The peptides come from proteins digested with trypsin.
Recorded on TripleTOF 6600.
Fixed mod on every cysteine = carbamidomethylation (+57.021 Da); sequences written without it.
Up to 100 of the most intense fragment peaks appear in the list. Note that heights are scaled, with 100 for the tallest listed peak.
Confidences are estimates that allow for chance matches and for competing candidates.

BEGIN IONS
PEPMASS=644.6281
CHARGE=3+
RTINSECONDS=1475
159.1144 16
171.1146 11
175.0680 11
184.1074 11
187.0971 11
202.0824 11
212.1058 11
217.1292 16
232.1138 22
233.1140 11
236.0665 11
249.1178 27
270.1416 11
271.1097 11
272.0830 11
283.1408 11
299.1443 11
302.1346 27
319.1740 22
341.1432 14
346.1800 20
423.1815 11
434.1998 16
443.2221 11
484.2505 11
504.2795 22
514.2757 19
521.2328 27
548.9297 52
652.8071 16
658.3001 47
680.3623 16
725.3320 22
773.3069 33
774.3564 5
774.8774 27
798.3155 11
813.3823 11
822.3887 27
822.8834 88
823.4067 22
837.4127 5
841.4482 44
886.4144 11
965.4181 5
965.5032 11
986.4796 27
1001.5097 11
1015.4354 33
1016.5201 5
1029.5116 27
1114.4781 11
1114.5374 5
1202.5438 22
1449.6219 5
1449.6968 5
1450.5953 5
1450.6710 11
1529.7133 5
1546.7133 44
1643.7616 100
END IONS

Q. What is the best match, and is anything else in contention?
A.
1) SSNPPFTSVELDHSDSGR, probability 99%

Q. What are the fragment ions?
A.
1643.7616 y15+
658.3001 y6+
1546.7133 y14+
773.3069 y7+
1015.4354 y9+
521.2328 y5+
822.3887 y15++
319.1740 y3+
725.3320 y13++
434.1998 y4+
175.0680 b2+
272.0830 b3-NH3+
813.3823 y15-H2O++
886.4144 y8+
1529.7133 y14-NH3+